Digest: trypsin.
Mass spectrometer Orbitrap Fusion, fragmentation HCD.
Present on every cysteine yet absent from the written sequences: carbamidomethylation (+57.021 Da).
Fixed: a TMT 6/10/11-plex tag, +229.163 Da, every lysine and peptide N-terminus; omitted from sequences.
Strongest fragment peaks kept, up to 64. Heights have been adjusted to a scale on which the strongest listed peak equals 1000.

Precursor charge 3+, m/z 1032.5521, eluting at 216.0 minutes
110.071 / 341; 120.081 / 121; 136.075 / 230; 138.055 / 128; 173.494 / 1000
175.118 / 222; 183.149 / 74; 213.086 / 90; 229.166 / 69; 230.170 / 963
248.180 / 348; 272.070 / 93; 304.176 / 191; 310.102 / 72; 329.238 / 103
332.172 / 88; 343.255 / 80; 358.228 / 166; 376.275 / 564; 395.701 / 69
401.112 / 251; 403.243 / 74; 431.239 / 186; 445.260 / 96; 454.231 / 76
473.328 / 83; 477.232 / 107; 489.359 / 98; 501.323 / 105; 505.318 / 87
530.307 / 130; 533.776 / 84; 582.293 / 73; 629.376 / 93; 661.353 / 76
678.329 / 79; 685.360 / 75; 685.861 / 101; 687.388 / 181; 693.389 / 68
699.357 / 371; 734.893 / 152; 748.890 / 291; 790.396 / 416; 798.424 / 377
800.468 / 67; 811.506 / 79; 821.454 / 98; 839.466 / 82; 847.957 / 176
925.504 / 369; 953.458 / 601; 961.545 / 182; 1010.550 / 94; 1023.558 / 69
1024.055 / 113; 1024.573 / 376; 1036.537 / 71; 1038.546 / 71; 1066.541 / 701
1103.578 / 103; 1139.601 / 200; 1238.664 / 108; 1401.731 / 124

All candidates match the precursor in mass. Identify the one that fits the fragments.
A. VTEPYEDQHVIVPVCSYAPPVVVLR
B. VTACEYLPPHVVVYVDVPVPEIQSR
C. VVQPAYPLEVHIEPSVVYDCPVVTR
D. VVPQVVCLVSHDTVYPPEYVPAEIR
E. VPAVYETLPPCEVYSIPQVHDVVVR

B, that is, VTACEYLPPHVVVYVDVPVPEIQSR. b and y ions that find a matching peak: 2 for A, 17 for B, 2 for C, 2 for D and 2 for E.

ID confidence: very strong, 99%
Peaks accounted for:
m/z 110.071: H immonium
m/z 136.075: Y immonium
m/z 175.118: y(1)
m/z 230.170: cleaved tag
m/z 329.238: b(1)
m/z 332.172: int. PPH
m/z 431.239: int. PPHV
m/z 473.328: a(3)
m/z 477.232: int. VYVD
m/z 501.323: b(3)
m/z 530.307: int. PPHVV
m/z 629.376: int. PPHVVV
m/z 661.353: b(4)
m/z 699.357: b(10)^2
m/z 748.890: b(11)^2
m/z 790.396: b(5)
m/z 798.424: b(12)^2
m/z 847.957: b(13)^2
m/z 925.504: y(8)
m/z 953.458: b(6)
m/z 1024.573: y(9)
m/z 1036.537: b(16)^2
m/z 1038.546: a(7)
m/z 1066.541: b(7)
m/z 1139.601: y(10)
m/z 1238.664: y(11)
m/z 1401.731: y(12)